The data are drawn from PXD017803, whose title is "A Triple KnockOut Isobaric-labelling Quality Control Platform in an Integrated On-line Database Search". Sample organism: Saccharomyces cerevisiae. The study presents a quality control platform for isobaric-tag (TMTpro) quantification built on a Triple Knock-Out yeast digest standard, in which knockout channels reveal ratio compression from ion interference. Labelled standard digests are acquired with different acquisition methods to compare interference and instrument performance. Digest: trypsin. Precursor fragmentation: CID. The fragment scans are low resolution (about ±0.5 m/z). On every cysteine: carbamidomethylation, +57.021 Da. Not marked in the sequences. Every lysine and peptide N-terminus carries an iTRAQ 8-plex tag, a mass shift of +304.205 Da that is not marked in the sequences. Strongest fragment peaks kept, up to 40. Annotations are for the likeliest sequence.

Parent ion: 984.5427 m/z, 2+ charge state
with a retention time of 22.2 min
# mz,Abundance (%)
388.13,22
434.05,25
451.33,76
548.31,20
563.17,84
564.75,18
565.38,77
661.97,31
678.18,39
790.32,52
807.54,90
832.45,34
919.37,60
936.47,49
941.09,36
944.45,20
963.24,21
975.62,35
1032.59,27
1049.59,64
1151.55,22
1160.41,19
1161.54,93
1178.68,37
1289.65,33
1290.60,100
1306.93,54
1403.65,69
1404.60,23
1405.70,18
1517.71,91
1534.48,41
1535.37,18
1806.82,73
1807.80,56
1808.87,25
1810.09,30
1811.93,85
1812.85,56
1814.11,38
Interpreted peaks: y1 (451.33) | y2 (565.38) | y3 (678.18) | y4 (807.54) | y5 (936.47) | y6 (1049.59) | y7 (1178.68) | y8 (1306.93) | y10 (1534.48) | b1 (434.05) | b2 (563.17) | b4 (790.32) | b5 (919.37) | b6 (1032.59) | b7 (1161.54) | b8 (1290.60) | b9 (1403.65) | b10 (1517.71) | y2-17 (548.31) | y7-18 (1160.41) | parent-18^2 (975.62) | b9 isotope (1404.60) | y10 isotope (1535.37)
Proposed peptide: EEVQELEELNK
Est. probability: 0.50
Runners-up: EEVQEIEELNK (confidence 0.50)
Observed mass: 1967.071 Da